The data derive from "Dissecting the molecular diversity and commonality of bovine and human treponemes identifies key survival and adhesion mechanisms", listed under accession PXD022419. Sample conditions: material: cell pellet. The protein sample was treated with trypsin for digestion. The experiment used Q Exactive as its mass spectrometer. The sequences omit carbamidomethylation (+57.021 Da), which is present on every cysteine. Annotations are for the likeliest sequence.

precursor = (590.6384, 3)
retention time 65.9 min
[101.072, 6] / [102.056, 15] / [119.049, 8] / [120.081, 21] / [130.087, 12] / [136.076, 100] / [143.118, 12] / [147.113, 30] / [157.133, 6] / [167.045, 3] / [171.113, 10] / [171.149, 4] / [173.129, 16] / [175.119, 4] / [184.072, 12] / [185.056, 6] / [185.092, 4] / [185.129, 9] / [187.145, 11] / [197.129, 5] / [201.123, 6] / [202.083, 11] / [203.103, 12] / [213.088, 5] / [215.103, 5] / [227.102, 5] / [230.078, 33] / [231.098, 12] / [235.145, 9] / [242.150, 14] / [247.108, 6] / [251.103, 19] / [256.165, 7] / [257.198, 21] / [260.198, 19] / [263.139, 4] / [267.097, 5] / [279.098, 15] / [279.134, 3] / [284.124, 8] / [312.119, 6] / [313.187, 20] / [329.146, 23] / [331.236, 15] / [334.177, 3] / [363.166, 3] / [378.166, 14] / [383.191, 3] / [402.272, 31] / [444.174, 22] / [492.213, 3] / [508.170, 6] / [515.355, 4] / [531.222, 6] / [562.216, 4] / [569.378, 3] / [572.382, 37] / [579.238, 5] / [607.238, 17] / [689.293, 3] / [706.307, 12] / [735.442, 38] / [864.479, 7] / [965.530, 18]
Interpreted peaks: imm E 102.056; y1-NH3 130.087; imm Y 136.076; internal-GI-CO 143.118; y1 147.113; internal-IA-CO 157.133; internal-GI 171.113; internal-VT-CO 173.129; internal-IA 185.129; internal-VT 201.123; a2 202.083; internal-TE-CO 203.103; internal-TE-H2O 213.088; internal-DV 215.103; b2 230.078; internal-TE 231.098; internal-YV-CO 235.145; internal-GIA 242.150; internal-DY-CO 251.103; internal-IAA 256.165; y2 260.198; internal-YV 263.139; internal-DY 279.098; b3-NH3 312.119; internal-GIAA 313.187; b3 329.146; y3 331.236; internal-YGI 334.177; internal-VDY 378.166; y4 402.272; b4 444.174; y5 515.355; y6 572.382; b5 607.238; b6 706.307; y7 735.442; y8 864.479; y9 965.530
Proposed sequence: NDVDYVVTEYGIAALK
Certainty: 0.99
Elemental formula: C80H124N18O27
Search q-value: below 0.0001
From protein: 4-hydroxybutyrate CoA-transferase (HMPREF9195_01873, A0AA87NTL5)
Precursor neutral mass: 1768.893 Da